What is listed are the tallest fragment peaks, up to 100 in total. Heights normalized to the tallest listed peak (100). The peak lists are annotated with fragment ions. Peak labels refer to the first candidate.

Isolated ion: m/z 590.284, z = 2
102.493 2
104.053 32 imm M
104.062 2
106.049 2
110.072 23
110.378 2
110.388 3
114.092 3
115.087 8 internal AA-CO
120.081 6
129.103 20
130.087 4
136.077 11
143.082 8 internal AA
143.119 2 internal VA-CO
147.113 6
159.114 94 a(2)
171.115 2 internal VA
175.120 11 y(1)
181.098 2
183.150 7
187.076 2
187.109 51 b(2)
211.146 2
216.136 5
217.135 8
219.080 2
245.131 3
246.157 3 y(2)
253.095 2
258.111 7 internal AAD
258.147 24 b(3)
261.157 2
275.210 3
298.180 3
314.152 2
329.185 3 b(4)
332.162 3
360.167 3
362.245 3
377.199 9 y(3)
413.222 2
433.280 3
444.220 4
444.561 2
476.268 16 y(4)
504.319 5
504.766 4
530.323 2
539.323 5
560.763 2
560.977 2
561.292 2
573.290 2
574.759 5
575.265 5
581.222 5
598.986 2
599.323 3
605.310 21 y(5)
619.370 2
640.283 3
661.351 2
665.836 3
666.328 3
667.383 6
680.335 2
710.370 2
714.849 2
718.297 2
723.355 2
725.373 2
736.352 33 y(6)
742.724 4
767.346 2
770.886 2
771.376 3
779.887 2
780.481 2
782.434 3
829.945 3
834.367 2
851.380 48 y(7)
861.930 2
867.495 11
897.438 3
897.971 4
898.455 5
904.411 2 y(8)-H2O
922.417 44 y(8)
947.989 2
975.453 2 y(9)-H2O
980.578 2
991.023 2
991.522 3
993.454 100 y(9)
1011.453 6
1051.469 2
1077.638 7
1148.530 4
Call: SVAADMEVMAR
Assignment confidence: 99%
Molecular formula: C47H82N14O17S2
Calculated monoisotopic mass: 1178.5424 Da
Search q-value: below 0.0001
From protein: Gamma-glutamyl phosphate reductase (proA, A0A4P6HM51)
Measured neutral mass: 1178.553 Da
Likely also present: MPFSVHDNVDHPISLYAASKK (4+, m/z 589.80): y(1) 147.113, y(2) 275.210, y(3) 362.245, y(4) 433.280, y(5) 504.319, y(6) 667.383, y(8) 867.495, y(9) 980.578, y(10) 1077.638

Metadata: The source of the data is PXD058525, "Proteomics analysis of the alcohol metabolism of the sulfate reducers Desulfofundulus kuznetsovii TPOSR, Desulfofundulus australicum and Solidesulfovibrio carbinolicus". Experimental condition: material: cells; genotype: wild type; treatment: electron donor: ethanol; dose: 20 mM; medium: sulfate basal medium with cobalt and vitamin B12; time: mid-exponential phase. Protein cleavage by trypsin. Fragmentation by HCD; spectra measured on Orbitrap Exploris 480.